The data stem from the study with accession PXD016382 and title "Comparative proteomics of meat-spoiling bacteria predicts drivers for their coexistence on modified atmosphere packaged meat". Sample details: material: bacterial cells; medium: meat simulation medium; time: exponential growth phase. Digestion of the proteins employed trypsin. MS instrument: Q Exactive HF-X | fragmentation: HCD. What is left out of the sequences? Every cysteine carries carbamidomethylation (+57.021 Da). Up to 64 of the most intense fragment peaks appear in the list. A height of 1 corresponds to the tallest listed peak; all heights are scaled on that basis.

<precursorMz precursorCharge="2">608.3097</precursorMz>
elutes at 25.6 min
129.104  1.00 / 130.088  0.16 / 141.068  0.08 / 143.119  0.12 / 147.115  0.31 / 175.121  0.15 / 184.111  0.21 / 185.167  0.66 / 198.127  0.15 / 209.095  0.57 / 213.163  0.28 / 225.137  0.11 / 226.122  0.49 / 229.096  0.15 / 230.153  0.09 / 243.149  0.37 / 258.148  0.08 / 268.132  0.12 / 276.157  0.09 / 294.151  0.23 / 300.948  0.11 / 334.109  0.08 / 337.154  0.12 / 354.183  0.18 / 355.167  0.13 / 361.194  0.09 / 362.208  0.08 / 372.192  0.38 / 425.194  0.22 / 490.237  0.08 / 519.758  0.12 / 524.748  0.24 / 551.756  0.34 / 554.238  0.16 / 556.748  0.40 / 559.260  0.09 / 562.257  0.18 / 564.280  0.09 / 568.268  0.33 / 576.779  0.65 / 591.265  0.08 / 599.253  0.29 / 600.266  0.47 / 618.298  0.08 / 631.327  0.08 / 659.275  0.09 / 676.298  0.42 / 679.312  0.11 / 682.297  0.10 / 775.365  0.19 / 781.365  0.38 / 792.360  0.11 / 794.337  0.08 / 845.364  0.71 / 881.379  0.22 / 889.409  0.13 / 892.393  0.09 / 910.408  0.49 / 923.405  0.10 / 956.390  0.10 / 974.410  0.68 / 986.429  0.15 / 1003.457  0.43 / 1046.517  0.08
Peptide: VLNNVNGNDEK
Probability: 0.99
Other possibilities: none close
Elemental formula: C49H82N16O20
Calculated monoisotopic mass: 1214.5891 Da
Precursor error: +12.9 ppm
Explained intensity: 28%
Bond coverage: 7 of 10
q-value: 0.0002
Protein match: Rrf2 family transcriptional regulator (RAK27_01970, A0AAW9K538)
Protein positions: 165-175
Precursor neutral mass: 1214.605 Da
Order taken from the database: V1-L2, G7-D9
Annotation: y_1-H2O at 129.10, y_1-NH3 at 130.09, y_1 at 147.12, a_2 at 185.17, b_2 at 213.16, y_2-H2O at 258.15, y_2 at 276.16, y_5 at 562.26, y_6-NH3 at 659.28, y_6 at 676.30, y_7 at 775.37, y_8 at 889.41, y_9-NH3 at 986.43, y_9 at 1003.46